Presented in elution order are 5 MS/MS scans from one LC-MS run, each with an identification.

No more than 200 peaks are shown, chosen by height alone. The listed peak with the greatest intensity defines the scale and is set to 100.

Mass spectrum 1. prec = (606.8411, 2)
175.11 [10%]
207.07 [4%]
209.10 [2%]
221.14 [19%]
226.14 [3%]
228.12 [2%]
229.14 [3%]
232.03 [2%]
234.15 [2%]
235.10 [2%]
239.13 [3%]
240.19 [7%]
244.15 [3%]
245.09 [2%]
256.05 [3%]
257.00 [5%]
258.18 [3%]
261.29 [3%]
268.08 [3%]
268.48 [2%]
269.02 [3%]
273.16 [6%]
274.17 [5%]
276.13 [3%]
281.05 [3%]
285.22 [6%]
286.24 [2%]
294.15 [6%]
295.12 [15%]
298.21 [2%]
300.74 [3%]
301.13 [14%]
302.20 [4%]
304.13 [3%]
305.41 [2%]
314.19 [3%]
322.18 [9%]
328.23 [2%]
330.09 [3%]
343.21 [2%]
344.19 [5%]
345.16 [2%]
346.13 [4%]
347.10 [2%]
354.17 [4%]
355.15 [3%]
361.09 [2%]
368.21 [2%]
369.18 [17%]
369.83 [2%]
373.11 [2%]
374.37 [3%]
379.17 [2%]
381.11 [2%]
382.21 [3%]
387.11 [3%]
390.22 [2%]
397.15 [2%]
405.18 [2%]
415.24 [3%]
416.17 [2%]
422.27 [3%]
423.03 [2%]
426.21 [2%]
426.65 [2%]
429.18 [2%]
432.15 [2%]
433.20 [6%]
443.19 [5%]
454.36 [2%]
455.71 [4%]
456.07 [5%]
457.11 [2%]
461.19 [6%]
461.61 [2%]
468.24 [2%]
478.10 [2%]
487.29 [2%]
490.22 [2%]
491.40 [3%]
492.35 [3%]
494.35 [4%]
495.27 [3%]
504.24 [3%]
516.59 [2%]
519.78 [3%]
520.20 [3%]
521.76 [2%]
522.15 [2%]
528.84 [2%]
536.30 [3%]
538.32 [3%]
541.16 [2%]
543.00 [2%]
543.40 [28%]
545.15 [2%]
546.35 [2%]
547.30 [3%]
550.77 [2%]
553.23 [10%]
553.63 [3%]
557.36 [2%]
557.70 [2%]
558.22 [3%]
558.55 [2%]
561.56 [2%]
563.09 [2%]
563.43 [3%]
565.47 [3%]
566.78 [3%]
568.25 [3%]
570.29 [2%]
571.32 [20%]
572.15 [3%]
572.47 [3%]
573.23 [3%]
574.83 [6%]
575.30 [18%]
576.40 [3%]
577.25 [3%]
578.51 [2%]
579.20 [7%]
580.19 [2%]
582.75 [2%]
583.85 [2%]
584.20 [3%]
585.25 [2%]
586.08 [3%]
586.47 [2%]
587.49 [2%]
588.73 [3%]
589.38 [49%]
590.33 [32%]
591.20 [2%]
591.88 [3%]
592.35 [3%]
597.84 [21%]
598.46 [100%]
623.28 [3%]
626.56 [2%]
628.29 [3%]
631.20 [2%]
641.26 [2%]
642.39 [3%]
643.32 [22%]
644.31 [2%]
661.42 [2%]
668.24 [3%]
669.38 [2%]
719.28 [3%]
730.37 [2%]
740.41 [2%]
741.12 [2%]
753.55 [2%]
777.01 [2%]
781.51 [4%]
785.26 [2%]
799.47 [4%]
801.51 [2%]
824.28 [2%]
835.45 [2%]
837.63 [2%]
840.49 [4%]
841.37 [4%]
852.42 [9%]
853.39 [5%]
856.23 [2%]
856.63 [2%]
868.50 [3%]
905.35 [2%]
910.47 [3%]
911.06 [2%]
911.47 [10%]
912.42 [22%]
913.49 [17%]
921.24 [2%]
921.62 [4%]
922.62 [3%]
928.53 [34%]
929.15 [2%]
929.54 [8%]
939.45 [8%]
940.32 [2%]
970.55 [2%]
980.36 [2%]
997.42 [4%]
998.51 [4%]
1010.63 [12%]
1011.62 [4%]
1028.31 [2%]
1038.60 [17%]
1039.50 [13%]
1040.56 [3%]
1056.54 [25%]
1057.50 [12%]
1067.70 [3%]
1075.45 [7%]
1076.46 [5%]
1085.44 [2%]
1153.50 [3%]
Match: RQPLQSAASVR
Chance of being right: 0.99
Also possible: -
Precursor mass error: -4.8 ppm
Source protein: Uncharacterized protein (AB1Y20_020306, A0AB34JT88)
Measured neutral mass: 1211.668 Da
What each peak is:
y9: 928.53
y6: 590.33
y10: 1056.54
p-18^2+: 597.84
b10: 1038.60
b10 isotope: 1039.50
y10 isotope: 1057.50
y1: 175.11
y9-17 or a9: 911.47
b8: 852.42
b9: 939.45
b2: 285.22
b8 isotope: 853.39
b7: 781.51
b5: 623.28
b3: 382.21
y9-18: 910.47
y4-17: 415.24
b9 isotope: 940.32
y6 isotope: 591.20

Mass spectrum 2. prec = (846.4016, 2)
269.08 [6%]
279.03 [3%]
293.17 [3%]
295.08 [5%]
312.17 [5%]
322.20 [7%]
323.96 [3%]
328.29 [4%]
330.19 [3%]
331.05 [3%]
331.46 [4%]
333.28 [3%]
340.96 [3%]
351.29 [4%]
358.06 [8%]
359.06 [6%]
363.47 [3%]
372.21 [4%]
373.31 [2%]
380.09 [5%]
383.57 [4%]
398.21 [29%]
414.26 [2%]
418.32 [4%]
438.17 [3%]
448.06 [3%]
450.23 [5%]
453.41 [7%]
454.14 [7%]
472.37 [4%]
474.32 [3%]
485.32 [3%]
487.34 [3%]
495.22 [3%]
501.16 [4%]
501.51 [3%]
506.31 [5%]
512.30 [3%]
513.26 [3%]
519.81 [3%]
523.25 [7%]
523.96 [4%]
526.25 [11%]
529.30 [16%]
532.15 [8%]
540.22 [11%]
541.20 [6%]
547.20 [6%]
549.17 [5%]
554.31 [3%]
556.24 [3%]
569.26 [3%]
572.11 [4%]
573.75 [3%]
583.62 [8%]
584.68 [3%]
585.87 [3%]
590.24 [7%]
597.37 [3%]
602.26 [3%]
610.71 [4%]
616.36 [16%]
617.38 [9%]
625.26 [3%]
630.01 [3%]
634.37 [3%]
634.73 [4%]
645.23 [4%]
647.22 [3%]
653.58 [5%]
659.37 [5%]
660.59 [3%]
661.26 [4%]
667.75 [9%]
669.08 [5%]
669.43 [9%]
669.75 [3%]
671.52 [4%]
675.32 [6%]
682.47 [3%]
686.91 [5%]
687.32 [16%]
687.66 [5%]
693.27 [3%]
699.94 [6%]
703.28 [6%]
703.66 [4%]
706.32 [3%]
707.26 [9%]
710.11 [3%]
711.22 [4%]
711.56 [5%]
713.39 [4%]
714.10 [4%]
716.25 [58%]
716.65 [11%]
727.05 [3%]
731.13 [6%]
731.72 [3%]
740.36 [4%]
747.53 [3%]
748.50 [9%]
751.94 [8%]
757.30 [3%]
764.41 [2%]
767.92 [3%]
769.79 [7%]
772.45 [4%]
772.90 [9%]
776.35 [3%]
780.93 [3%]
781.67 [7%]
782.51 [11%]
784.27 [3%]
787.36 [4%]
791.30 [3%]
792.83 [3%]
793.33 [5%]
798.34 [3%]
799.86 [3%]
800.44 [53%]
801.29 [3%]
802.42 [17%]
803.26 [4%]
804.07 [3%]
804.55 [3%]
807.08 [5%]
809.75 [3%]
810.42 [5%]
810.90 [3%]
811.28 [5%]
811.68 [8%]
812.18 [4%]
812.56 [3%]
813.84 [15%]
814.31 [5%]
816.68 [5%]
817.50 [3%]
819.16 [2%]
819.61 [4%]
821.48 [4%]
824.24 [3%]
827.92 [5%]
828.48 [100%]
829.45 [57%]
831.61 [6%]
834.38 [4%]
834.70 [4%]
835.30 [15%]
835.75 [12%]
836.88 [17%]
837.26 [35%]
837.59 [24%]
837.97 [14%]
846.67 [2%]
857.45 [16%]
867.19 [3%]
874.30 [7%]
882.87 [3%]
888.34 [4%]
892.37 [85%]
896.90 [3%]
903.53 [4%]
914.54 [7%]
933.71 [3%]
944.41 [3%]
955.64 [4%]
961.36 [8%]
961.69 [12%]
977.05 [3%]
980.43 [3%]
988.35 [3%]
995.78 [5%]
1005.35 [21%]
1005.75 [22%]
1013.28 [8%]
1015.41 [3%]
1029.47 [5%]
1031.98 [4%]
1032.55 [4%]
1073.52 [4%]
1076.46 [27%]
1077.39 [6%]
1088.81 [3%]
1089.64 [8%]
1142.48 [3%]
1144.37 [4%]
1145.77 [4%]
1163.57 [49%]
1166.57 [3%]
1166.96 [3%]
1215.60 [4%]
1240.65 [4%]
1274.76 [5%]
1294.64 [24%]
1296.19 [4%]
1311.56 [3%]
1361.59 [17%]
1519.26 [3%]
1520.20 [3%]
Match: FIHMSALGSSENSPSK
Chance of being right: 0.99
Also possible: -
Precursor mass error: -5.8 ppm
Source protein: NAD-dependent epimerase/dehydratase domain-containing protein (AB1Y20_009383, A0AB34K4B8)
Measured neutral mass: 1690.789 Da
What each peak is:
y9: 892.37
y14^2+: 716.25
b7: 800.44
y12: 1163.57
p-18^2+: 837.26
b3: 398.21
y11: 1076.46
y13: 1294.64
y10: 1005.35
b13: 1361.59
b5: 616.36
b6: 687.32
b8: 857.45
b4: 529.30
y8: 835.30
b7-18: 782.51
y15^2+: 772.90
b6-18: 669.43
y7: 748.50
y11 isotope: 1077.39
a6: 659.37
a7: 772.45
y6: 661.26
b9: 944.41
b7 isotope: 801.29

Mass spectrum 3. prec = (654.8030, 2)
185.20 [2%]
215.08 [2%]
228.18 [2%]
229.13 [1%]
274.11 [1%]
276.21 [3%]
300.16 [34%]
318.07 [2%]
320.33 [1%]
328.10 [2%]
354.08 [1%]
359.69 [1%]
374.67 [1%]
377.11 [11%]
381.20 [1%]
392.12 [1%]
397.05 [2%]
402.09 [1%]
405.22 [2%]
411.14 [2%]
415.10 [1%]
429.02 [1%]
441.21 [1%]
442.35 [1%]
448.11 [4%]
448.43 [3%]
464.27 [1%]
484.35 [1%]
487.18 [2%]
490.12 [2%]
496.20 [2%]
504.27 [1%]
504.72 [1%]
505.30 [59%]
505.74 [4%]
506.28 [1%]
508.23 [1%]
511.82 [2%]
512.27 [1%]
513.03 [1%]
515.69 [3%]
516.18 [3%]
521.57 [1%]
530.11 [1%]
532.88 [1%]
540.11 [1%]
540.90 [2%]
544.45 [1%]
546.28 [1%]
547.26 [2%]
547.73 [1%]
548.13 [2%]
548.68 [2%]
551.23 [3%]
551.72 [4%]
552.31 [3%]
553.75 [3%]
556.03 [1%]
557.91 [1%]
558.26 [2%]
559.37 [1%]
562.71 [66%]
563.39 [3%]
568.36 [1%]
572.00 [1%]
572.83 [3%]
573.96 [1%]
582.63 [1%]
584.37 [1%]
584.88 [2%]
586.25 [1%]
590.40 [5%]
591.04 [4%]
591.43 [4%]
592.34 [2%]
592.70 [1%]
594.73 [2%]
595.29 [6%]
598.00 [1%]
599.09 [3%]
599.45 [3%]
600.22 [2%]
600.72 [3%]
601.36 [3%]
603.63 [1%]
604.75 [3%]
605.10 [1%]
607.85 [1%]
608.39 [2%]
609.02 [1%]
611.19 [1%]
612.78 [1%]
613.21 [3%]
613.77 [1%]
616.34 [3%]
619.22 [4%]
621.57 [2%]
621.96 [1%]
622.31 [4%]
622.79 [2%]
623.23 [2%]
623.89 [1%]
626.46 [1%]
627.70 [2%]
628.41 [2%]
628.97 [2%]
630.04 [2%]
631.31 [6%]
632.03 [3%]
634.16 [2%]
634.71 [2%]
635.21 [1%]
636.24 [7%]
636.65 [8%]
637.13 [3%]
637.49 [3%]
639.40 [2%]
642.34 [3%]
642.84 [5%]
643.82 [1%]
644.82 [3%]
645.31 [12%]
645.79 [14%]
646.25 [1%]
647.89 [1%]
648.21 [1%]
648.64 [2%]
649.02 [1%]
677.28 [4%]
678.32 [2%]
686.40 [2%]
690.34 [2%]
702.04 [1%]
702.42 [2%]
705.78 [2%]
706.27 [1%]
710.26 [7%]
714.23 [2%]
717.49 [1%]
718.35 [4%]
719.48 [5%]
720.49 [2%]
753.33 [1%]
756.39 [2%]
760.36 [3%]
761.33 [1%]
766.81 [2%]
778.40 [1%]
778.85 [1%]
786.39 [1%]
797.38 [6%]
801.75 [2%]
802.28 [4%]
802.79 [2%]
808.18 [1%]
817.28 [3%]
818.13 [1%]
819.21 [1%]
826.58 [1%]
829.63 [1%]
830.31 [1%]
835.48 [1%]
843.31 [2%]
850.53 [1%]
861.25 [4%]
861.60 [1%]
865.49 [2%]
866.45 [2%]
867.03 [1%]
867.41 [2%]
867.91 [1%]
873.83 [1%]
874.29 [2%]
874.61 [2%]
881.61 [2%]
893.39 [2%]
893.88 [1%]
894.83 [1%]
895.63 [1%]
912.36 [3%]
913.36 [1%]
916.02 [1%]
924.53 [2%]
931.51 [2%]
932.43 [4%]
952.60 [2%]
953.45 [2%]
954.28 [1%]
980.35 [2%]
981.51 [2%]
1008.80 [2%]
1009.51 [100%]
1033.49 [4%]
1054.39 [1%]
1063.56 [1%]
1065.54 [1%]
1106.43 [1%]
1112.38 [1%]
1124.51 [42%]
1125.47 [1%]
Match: ALDPDSDFATTR
Chance of being right: 0.99
Also possible: -
Precursor mass error: -6.0 ppm
Source protein: Uncharacterized protein (AB1Y20_017824, A0AB34JPU7)
Measured neutral mass: 1307.591 Da
What each peak is:
y9: 1009.51
y10^2+: 562.71
y9^2+: 505.30
y10: 1124.51
b3: 300.16
p-18^2+: 645.79
y3: 377.11
y6: 710.26
y7: 797.38
y5: 595.29
b9: 932.43
b10: 1033.49
y2: 276.21
y8: 912.36
y8 isotope: 913.36
y10 isotope: 1125.47

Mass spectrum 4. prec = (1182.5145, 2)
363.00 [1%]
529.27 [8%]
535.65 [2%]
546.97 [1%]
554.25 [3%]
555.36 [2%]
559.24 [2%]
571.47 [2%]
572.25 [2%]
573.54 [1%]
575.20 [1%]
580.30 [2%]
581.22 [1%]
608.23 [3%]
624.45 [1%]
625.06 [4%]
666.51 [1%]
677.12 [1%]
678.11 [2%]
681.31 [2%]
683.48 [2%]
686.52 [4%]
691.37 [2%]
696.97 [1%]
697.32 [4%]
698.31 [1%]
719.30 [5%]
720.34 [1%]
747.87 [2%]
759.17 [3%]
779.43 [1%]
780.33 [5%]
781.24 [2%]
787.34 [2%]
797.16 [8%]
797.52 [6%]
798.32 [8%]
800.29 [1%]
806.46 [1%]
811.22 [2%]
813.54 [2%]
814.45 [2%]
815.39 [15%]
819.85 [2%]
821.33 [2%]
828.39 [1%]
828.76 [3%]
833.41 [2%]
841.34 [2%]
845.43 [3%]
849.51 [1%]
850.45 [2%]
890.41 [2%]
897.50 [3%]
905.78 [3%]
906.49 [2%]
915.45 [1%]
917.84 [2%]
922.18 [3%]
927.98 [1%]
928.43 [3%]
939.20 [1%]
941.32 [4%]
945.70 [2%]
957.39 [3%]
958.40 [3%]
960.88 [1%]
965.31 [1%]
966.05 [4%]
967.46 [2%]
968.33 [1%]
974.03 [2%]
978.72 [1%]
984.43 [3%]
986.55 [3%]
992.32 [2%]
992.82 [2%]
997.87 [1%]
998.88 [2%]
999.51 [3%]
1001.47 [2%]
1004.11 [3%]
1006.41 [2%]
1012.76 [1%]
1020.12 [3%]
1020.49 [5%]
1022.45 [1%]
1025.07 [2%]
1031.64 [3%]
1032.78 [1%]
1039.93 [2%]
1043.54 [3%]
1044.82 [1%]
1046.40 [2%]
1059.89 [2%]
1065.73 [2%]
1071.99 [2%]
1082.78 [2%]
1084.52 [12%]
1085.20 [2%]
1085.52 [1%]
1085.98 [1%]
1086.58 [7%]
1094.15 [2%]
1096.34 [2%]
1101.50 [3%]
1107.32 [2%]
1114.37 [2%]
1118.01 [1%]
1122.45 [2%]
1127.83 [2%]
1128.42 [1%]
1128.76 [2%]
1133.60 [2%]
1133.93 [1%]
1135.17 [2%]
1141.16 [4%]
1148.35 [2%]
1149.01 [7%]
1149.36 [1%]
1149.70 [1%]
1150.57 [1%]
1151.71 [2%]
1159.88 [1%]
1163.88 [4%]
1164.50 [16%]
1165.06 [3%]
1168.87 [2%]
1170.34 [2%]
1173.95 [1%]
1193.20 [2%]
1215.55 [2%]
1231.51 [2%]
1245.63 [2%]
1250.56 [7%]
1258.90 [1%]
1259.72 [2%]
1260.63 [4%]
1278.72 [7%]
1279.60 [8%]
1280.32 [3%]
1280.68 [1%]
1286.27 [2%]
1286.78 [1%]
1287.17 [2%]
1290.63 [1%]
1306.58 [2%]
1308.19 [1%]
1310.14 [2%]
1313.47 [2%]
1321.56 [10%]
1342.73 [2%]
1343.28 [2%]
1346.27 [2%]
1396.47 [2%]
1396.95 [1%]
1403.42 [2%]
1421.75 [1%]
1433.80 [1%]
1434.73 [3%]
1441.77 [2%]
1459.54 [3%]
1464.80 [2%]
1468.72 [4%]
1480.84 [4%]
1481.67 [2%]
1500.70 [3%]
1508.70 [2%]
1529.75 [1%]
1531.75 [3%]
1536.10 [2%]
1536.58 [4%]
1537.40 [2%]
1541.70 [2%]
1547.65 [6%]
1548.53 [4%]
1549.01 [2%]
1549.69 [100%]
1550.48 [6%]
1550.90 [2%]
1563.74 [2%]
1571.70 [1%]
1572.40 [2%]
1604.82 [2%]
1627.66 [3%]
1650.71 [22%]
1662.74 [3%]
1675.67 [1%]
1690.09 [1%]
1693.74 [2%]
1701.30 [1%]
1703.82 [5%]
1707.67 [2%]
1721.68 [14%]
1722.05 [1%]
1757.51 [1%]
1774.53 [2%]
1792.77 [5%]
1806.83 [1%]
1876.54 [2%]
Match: EAENQAATPMADDDSVC(+57.02)ADIIK
Chance of being right: 0.99
Also possible: -
Precursor mass error: -4.8 ppm
Source protein: E1 ubiquitin-activating enzyme (AB1Y20_016609, A0AB34IAK8)
Measured neutral mass: 2363.014 Da
What each peak is:
y14: 1549.69
y15: 1650.71
b8: 815.39
y16: 1721.68
y12: 1321.56
b8-17: 798.32
b8-18: 797.16
y11: 1250.56
y9: 1020.49
y16-18: 1703.82
y17: 1792.77
y6: 719.30
b7-17: 697.32
b5-18: 554.25
b16-18: 1627.66
b10: 1043.54
b14: 1459.54
y6 isotope: 720.34
b7-17 isotope: 698.31

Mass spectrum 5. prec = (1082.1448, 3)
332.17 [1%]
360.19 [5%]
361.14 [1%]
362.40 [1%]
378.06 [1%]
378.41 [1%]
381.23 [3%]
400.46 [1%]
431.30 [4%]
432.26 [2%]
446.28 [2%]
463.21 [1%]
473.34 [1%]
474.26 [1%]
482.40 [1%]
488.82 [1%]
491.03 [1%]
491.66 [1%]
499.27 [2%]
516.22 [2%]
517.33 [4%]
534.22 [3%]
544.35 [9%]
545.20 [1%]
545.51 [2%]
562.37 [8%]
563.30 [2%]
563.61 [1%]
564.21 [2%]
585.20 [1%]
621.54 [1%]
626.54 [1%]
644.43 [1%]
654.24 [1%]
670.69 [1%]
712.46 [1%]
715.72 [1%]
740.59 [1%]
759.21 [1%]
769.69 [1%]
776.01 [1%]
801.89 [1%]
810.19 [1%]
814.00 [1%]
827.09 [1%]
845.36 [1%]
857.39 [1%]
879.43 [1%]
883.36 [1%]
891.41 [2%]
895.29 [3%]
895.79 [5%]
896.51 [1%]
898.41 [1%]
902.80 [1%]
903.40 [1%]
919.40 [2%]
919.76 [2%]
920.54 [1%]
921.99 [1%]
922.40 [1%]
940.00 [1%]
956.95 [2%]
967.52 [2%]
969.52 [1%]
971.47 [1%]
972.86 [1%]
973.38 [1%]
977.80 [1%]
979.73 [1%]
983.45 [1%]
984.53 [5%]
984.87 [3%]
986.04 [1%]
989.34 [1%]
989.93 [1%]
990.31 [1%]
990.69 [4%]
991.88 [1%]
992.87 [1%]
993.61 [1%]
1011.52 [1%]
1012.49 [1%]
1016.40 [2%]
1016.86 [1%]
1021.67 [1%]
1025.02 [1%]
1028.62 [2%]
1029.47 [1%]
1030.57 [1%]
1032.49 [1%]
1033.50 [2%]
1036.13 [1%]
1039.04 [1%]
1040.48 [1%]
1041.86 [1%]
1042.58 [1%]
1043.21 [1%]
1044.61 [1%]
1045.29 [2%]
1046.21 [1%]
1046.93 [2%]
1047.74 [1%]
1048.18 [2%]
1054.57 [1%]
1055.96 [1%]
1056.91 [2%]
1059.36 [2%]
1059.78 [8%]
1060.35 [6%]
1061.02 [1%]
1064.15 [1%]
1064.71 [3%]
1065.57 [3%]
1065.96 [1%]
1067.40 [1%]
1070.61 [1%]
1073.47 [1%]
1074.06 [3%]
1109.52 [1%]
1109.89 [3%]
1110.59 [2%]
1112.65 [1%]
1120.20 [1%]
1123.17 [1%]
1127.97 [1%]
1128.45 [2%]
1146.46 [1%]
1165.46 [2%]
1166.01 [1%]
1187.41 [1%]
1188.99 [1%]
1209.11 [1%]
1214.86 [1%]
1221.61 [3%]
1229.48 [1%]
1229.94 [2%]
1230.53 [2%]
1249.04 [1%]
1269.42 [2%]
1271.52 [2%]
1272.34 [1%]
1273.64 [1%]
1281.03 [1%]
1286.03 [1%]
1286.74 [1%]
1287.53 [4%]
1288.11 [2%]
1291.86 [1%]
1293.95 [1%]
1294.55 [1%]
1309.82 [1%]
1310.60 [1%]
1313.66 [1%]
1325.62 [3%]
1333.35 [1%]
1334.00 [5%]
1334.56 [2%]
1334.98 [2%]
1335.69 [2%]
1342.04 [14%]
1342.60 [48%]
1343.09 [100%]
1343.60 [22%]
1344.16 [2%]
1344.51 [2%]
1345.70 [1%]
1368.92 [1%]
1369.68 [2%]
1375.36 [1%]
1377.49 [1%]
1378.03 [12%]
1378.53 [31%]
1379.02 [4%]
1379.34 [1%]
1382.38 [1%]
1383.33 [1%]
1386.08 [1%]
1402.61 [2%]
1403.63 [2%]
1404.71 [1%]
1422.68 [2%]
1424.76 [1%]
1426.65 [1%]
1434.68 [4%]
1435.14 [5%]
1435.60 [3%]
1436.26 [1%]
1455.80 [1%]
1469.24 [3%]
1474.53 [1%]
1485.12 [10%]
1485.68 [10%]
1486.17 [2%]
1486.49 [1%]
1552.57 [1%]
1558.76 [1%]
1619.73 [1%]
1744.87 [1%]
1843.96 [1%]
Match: LYTLAPQQIVSC(+57.02)DHTDMGC(+57.02)NGGNTETAYK
Chance of being right: 0.90
Also possible: -
Precursor mass error: -4.5 ppm
Source protein: Uncharacterized protein (AB1Y20_019146, A0AB34JQL5)
Measured neutral mass: 3243.413 Da
What each peak is:
y24^2+: 1342.04
y25^2+: 1378.03
y27^2+: 1485.12
b5-18: 544.35
b5: 562.37
b3-18: 360.19
y3: 381.23
y24^3+: 895.29
b5 isotope: 563.30
y19^2+: 1059.36
b9: 1028.62
y21^2+: 1165.46
y13 isotope: 1403.63
y13: 1402.61
b5-18 isotope: 545.20
b9 isotope: 1029.47
b3-18 isotope: 361.14

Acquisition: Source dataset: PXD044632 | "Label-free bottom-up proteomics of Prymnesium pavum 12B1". Source species: Prymnesium parvum. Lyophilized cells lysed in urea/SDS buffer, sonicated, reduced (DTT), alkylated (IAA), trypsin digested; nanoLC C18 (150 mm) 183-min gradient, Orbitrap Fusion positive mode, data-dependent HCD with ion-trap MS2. Sample conditions: strain: 12B1; material: lyophilized cell pellet; extract: tryptic peptides (urea/SDS lysate). Proteins were cut into peptides with trypsin. Instrument = Orbitrap Fusion; fragmentation = CID. Fragment masses are of low resolution, good to about 0.5 m/z.